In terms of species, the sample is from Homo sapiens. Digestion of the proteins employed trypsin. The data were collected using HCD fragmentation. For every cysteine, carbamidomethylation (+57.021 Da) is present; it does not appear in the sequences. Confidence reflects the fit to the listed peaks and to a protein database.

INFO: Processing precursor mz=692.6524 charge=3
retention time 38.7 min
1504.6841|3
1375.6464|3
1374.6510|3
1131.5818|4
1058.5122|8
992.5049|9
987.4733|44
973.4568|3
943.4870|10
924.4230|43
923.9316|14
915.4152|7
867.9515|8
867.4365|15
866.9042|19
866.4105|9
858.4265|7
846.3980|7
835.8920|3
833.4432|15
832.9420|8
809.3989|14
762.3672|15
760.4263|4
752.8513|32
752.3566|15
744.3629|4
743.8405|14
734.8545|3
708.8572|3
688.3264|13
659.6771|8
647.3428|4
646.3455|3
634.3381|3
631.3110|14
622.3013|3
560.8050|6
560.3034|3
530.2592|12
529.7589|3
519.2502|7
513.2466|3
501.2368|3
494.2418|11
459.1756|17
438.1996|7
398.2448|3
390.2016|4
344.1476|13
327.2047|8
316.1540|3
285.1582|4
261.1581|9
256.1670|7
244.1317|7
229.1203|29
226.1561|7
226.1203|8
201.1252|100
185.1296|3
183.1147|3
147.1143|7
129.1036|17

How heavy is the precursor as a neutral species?
2074.935 Da, where the mass equals 3 times (m/z − 1.00728).

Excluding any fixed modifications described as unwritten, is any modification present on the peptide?
Yes. Present: deamidation on Q14.

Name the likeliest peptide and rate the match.
DLDDIEDENEQLKQ(deam)ENK (prob. 99%)

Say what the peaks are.
201.1252 → a2
924.4230 → y15^2
752.8513 → y12^2
229.1203 → b2
866.9042 → y14^2
459.1756 → b4
129.1036 → y1-H2O
809.3989 → y13^2
743.8405 → y12-H2O^2
344.1476 → b3
688.3264 → y11^2
261.1581 → y2
244.1317 → y2-NH3
147.1143 → y1
519.2502 → y4
915.4152 → y15-H2O^2
390.2016 → y3
647.3428 → y5
760.4263 → y6
1131.5818 → y9
622.3013 → y10-NH3^2
501.2368 → y4-H2O
1375.6464 → y11
1504.6841 → y12
316.1540 → a3

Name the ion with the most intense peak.
Ion: a2. m/z: 201.1252. Corresponds to the first 2 residues (DL), charge 1+, minus CO.